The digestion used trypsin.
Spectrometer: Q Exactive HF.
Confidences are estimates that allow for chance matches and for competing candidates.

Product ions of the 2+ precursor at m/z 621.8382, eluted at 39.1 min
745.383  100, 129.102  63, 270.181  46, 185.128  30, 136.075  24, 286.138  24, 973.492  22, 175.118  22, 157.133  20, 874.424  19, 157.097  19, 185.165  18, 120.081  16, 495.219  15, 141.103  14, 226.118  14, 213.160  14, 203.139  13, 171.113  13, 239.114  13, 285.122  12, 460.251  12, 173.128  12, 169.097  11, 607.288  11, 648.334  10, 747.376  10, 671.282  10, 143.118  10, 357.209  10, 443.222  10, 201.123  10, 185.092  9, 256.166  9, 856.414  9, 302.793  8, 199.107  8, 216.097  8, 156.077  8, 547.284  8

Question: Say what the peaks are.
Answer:
745.383  y7
129.102  a2
270.181  b3
286.138  int PTS
973.492  y9
175.118  y1
874.424  y8
157.097  b2
185.165  int VI-CO
213.160  int VI
171.113  int PT-CO
460.251  y4
648.334  y6
443.222  y4-NH3
185.092  int SP
856.414  y8-H2O
199.107  int PT
547.284  y5

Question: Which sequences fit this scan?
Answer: GVIVEPTSPTSR (0.99)

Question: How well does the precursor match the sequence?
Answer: Computed m/z 621.8381, giving +0.2 ppm error.